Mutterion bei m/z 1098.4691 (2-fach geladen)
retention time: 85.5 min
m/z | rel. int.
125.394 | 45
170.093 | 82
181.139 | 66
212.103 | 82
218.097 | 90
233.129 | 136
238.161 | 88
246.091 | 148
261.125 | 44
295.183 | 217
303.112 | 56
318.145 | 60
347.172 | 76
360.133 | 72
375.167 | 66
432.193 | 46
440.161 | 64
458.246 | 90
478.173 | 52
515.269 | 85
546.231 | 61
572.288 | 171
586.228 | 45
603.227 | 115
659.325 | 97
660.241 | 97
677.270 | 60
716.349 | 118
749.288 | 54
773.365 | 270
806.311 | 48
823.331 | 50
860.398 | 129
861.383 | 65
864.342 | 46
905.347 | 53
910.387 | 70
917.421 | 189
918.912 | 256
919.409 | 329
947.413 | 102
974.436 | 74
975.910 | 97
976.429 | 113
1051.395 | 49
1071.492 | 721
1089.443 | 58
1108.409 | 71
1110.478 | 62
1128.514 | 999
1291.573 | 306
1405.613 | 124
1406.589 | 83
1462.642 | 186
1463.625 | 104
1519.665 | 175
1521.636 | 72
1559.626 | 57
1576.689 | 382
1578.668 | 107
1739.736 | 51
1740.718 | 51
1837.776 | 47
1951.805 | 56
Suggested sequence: NMGGPYGGGNYGPGGSGGSGGYGGR[Label:13C(6)]
Confidence in the match: 99%
Lower-ranked matches: none
Molecular formula: C84[13C]6H128N30O33S | Calculated monoisotopic mass: 2194.9182 Da | Mass error: +2.5 ppm | Cleavages seen: 23 of 24 | Source protein: Heterogeneous nuclear ribonucleoproteins A2/B1 (HNRNPA2B1, P22626) | Protein positions: 326-350 | Taxon: Homo sapiens | Neutral mass: 2194.924 Da
Explained peaks:
181.139  y1
212.103  GGP internal
218.097  a2
233.129  PY-CO internal
238.161  y2
246.091  b2
261.125  PY internal
295.183  y3
303.112  b3
318.145  GPY internal
360.133  b4
375.167  GGPY internal
440.161  b5-NH3
458.246  y4
515.269  y5
546.231  PYGGGN internal
572.288  y6
603.227  b6-NH3
659.325  y7
660.241  b7-NH3
677.270  b7
716.349  y8
773.365  y9
860.398  y10
861.383  y20-H2O^2+
905.347  b10
910.387  y21-NH3^2+
917.421  y11
918.912  y21^2+
919.409  y21^2+ M+1
947.413  y22^2+
974.436  y12
1051.395  b11-NH3
1071.492  y13
1108.409  b12-NH3
1128.514  y14
1291.573  y15
1405.613  y16
1462.642  y17
1519.665  y18
1576.689  y19
1739.736  y20

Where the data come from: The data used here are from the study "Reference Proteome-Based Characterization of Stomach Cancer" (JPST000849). Sample species: Homo sapiens. The proteins underwent trypsin digestion. Fragmentation was carried out by HCD, with Q Exactive as the instrument.